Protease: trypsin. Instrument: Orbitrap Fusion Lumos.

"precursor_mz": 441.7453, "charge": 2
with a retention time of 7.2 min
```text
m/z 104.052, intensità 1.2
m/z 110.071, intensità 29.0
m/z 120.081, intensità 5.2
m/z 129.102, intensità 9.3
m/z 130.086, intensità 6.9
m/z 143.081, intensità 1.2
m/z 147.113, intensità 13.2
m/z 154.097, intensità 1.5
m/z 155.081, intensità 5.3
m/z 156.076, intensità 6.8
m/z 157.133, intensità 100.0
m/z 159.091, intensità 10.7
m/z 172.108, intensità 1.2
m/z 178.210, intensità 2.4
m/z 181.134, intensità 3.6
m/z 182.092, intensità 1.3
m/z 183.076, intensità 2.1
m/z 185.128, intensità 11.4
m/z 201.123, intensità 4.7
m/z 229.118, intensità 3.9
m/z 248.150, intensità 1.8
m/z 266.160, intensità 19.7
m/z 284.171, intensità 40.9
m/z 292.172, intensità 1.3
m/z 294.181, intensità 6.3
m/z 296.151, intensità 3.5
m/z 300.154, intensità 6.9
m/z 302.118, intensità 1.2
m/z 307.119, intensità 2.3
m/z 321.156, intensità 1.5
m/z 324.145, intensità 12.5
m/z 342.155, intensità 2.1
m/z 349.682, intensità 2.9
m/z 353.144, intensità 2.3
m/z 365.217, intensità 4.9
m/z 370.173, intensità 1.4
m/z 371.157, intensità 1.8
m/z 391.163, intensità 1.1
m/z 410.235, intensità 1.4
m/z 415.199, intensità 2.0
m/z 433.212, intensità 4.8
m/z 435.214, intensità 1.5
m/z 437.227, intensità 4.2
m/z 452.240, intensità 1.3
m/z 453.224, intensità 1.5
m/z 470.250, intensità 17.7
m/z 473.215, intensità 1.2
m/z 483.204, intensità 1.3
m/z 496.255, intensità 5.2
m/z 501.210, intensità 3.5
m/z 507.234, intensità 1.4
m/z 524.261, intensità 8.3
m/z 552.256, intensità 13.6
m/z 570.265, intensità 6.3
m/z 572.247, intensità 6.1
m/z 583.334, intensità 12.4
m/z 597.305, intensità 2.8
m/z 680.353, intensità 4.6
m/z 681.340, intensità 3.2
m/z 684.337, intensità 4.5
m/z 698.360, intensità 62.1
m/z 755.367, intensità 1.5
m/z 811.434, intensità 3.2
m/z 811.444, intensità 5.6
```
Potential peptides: {"AIDLWHK": "almost certain"}
Modifications: none
Elemental formula: C42H63N11O10
Intensity explained: 78%
Cleavages seen: 6 of 6
Precursor neutral mass: 881.476 Da
Residues the ladder does not order: none
Labelled peaks:
m/z 110.071: H immonium
m/z 129.102: y1-H2O
m/z 130.086: y1-NH3
m/z 147.113: y1
m/z 157.133: a2
m/z 159.091: W immonium
m/z 185.128: b2
m/z 201.123: int ID-CO
m/z 229.118: int ID
m/z 266.160: y2-H2O
m/z 284.171: y2
m/z 292.172: y4(2+)
m/z 296.151: int WH-CO
m/z 300.154: b3
m/z 324.145: int WH
m/z 349.682: y5(2+)
m/z 415.199: int DLW
m/z 437.227: int LWH
m/z 452.240: y3-H2O
m/z 453.224: y3-NH3
m/z 470.250: y3
m/z 552.256: int DLWH
m/z 583.334: y4
m/z 680.353: y5-H2O
m/z 681.340: y5-NH3
m/z 698.360: y5
m/z 811.444: y6